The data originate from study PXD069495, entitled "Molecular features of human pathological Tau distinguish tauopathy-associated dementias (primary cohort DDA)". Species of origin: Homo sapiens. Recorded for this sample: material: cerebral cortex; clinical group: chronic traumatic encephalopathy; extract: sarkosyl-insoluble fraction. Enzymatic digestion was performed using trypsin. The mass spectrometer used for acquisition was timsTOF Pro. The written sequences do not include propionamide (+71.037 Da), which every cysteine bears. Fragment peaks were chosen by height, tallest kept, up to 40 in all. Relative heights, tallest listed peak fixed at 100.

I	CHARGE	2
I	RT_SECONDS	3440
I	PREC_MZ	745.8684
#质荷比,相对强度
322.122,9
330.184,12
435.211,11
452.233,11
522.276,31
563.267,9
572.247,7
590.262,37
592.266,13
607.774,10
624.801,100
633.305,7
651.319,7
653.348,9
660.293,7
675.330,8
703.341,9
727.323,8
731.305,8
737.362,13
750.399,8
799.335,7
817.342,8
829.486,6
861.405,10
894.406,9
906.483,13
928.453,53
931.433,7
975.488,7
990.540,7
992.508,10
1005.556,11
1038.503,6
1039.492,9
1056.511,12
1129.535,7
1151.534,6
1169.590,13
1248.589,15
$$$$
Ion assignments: 322.122: b2; 435.211: b3; 563.267: b4; 572.247: y5-H2O; 590.262: y5; 703.341: y6; 737.362: precursor-NH3^2; 928.453: y8; 1038.503: y9-H2O; 1039.492: y9-NH3; 1056.511: y9; 1169.590: y10
Shortlist:
* FCIQPQLPDGCK (confidence 0.90)
Molecular formula: C65H103N17O19S2
Calculated mass: 1489.7058 Da
Bond coverage: 5 of 11
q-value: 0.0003
Source protein: Receptor-type tyrosine-protein phosphatase epsilon (PTPRE, P23469)
Residues: 277-288
Organism: Homo sapiens
Residues the ladder does not order: F1-C2, P5-Q6, P8-K12